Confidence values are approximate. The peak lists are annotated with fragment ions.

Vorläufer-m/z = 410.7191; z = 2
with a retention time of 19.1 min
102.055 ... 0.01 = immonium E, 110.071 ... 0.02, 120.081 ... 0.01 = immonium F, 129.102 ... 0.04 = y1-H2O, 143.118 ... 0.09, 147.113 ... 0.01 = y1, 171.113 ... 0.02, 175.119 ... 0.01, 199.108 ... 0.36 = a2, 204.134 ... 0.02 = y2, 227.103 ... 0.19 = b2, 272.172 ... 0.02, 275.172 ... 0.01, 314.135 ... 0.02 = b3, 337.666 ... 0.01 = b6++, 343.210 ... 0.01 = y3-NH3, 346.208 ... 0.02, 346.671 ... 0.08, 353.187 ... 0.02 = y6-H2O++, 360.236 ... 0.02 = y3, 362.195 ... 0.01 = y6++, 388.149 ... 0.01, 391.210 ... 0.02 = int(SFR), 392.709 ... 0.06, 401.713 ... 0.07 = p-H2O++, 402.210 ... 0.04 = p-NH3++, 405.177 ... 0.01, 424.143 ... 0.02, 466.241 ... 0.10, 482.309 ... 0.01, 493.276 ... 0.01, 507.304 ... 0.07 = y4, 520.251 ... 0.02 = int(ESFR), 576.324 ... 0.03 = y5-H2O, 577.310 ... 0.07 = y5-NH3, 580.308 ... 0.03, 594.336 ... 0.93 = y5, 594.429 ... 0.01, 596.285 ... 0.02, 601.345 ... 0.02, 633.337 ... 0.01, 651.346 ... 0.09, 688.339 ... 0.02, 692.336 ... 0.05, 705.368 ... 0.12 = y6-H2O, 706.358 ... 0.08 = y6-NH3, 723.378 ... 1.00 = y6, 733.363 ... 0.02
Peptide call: PESFRGK - very strong
Calculated mass: 819.4239 Da
Explained intensity: 81%
Bonds covered: 6 of 6
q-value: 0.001
Protein match: Prepilin-type N-terminal cleavage/methylation domain-containing protein (Amuc_0394, B2UNC1)
Organism: Akkermansia muciniphila
Observed mass: 819.424 Da
Specificity: one end was not made by the enzyme

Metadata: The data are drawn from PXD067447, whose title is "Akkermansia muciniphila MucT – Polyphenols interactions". The sample is from Akkermansia muciniphila ATCC BAA-835. Conditions of this sample: strain: MucT (ATCC BAA-835); material: cells; medium: basal medium; treatment: vehicle control; time: 12 h. Digest: trypsin. Instrument and fragmentation method: Orbitrap Exploris 480, HCD.